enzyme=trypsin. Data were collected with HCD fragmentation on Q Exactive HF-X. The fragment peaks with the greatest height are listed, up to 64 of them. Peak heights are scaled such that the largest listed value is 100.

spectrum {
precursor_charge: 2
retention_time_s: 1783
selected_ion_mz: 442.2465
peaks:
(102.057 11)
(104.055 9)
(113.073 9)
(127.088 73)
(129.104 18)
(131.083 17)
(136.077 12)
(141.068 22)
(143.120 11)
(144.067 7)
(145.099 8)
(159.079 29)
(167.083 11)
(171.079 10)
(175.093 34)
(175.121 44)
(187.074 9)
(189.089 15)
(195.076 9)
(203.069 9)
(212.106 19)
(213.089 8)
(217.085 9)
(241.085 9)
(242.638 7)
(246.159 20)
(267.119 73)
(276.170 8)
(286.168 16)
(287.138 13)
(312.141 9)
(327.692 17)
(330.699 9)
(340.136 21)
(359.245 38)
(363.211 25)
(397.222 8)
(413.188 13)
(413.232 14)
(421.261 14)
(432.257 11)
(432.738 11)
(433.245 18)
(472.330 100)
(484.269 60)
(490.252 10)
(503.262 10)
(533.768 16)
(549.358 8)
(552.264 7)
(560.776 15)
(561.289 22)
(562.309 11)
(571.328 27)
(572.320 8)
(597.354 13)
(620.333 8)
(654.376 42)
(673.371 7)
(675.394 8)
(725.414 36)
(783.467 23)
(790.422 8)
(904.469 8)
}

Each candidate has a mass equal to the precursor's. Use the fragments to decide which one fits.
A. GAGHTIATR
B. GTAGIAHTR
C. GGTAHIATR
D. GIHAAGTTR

B, that is, GTAGIAHTR.

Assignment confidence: very strong
Peak annotations:
- a2, 131.083
- b2-H2O, 141.068
- b2, 159.079
- y1, 175.121
- b3-H2O, 212.106
- y4 2+, 242.638
- y2, 276.170
- b4, 287.138
- y6 2+, 327.692
- y7 2+, 363.211
- y3, 413.232
- prec-H2O 2+, 433.245
- y4, 484.269
- y5, 597.354
- y6, 654.376
- y7, 725.414